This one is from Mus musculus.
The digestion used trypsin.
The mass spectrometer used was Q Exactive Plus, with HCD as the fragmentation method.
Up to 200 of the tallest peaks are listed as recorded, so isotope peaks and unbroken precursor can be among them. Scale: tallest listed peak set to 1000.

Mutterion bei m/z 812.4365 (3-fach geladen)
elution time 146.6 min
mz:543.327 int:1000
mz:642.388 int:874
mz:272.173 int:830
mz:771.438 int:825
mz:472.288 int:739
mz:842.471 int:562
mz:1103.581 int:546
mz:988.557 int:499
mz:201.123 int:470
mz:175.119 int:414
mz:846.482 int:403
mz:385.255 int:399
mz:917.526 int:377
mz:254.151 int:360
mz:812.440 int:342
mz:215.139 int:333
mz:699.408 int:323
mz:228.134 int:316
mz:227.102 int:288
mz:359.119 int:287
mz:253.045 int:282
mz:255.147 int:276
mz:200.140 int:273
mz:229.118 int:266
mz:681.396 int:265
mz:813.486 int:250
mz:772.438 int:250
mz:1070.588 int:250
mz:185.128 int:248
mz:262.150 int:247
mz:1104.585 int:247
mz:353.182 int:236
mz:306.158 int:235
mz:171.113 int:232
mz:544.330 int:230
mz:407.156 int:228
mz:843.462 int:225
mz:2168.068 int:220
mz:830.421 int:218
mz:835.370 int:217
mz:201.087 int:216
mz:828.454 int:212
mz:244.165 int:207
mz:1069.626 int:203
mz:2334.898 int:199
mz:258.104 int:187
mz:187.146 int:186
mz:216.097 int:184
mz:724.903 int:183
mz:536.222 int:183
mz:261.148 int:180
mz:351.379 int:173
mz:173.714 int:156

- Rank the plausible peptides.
  ALSITNVLFYNEDLAEVASLPR
Confidence in the match: confident, 99%
Alternative assignments: nothing close

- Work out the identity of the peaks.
  175.119 y1, 272.173 y2, 385.255 y3, 472.288 y4, 543.327 y5, 642.388 y6, 771.438 y7, 842.471 y8, 1070.588 y10, 185.128 b2, 699.408 b7, 255.147 y2-17, 228.134 y4-17^2+, 254.151 b3-18, 681.396 b7-18, 244.165 a3, 171.113 internal VA, 187.146 internal IT-28, 201.087 internal AE, 201.123 internal LS, 215.139 internal IT, 216.097 internal TN, 229.118 internal DL, 359.119 internal NED, 407.156 internal YNE, 544.330 y5 13C, 772.438 y7 13C

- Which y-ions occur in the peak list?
  y1, y2, y3, y4, y5, y6, y7, y8 and y10.

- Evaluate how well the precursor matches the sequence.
  Calculation gives m/z 812.4321, hence an error of +5.4 ppm.

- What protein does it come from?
  Protein zyg-11 homolog B (Zyg11b, Q3UFS0), residues 166 to 187.

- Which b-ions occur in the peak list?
  b2 and b7.